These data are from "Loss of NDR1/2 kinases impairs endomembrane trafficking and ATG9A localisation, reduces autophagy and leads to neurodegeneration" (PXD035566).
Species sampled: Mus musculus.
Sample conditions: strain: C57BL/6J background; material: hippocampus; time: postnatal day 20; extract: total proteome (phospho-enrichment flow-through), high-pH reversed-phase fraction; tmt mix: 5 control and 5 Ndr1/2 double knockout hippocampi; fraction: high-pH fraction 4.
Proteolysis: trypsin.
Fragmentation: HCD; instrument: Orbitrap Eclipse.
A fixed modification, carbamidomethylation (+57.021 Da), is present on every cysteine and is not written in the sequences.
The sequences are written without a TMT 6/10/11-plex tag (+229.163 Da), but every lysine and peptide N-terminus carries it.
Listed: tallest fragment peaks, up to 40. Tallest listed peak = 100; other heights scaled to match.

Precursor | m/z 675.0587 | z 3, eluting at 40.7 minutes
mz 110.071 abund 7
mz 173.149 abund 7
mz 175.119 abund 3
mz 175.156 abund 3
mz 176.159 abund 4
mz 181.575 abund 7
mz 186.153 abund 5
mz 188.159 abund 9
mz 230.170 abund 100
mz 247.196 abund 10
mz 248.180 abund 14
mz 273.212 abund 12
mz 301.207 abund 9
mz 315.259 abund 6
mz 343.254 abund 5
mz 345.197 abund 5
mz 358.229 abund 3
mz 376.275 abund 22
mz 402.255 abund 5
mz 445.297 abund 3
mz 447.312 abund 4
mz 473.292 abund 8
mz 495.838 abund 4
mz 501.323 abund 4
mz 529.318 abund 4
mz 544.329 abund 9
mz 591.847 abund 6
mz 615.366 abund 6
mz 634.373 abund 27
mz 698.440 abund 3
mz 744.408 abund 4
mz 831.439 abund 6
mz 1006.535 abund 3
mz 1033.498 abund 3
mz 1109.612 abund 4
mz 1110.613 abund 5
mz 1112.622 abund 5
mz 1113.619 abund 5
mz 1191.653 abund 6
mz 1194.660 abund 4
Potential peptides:
1. ATAAAESSDGSIKK (0.99)
Cleavages seen: 9 of 13
From protein: Kalirin (Kalrn, A2CG49)
Location: 2358-2371
Taxon: Mus musculus
Precursor neutral mass: 2022.154 Da
Peak annotations:
m/z 230.170: tag ion
m/z 273.212: a1
m/z 301.207: b1
m/z 376.275: y1
m/z 402.255: b2
m/z 445.297: a3
m/z 473.292: b3
m/z 495.838: y5++
m/z 544.329: b4
m/z 615.366: b5
m/z 744.408: b6
m/z 831.439: b7
m/z 1033.498: b9